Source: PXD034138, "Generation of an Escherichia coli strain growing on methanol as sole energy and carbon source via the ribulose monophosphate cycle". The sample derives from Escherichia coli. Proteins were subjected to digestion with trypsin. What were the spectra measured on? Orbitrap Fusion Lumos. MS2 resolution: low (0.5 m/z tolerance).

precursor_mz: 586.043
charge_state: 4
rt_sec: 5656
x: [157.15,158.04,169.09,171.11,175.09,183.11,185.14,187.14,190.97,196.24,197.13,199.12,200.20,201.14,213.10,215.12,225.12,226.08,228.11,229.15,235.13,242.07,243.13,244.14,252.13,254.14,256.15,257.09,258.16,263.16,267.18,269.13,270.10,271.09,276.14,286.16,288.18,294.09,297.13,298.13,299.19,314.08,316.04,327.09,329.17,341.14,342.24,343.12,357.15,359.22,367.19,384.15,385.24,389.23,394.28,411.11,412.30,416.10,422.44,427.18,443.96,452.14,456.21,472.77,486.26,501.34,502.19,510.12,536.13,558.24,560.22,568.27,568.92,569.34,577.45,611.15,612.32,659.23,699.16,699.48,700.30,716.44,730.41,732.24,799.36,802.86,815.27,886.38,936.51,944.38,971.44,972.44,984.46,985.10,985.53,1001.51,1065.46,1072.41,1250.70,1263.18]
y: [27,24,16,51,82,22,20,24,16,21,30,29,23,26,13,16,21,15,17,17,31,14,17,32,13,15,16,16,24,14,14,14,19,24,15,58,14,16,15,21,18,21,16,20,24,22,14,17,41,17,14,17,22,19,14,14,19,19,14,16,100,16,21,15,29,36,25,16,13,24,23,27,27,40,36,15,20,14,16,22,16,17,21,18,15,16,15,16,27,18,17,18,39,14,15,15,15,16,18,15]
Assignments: 175.09: y1, 357.15: b4-H2O, 569.34: y15+++, 984.46: y17++, 936.51: y8, 389.23: y3, 944.38: b9-H2O, 732.24: y6 or b14++, 1250.70: y11, 190.97: a2, 276.14: b3, 1065.46: y9, 288.18: y2
Candidate: MSGVYVTSHEGKEGFTELTLR
P(correct): 99%
PTMs: none
Molecular formula: C102H161N27O34S
Calculated monoisotopic mass: 2340.1420 Da
Intensity explained: 16%
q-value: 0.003
Precursor neutral mass: 2340.143 Da
Residues whose order the peaks leave open: M1-G3, Y5-V6, T7-E10, G11-K12, G14-L18